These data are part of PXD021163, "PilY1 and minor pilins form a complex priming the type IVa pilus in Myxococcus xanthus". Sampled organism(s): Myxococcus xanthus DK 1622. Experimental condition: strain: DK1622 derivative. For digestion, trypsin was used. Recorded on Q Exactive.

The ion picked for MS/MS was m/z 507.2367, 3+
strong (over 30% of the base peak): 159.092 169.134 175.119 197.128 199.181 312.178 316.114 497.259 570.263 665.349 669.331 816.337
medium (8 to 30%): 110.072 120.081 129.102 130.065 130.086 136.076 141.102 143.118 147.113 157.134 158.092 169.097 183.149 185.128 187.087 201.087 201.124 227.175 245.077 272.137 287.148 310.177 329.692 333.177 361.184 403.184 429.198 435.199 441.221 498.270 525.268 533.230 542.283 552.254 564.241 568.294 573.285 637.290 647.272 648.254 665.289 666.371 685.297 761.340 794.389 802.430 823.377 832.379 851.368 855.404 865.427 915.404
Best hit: RDYETWVEEHR
Confidence: high, 99%
PTMs: none
Elemental formula: C66H94N20O22
Calculated monoisotopic mass: 1518.6852 Da
Precursor error: +2.0 ppm
Bonds covered: 9 of 10
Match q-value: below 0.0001
Protein's organism: Myxococcus xanthus
Precursor neutral mass: 1518.688 Da
Explained peaks:
- Imm-H, 110.072
- Imm-Y, 136.076
- y1-NH3, 158.092
- Imm-W, 159.092
- y1, 175.119
- b2, 272.137
- y2, 312.178
- b3, 435.199
- y3, 441.221
- y4-H2O, 552.254
- b4, 564.241
- y4, 570.263
- a5, 637.290
- b5-H2O, 647.272
- b5, 665.289
- y5, 669.331
- a6, 823.377
- b6, 851.368
- y6, 855.404
Probable co-eluting peptide: IIDEAIAEPAGGAHR (3+), giving b2 227.175, y5 497.259, b5 542.283, y6 568.294, y7 665.349, y8 794.389, y9 865.427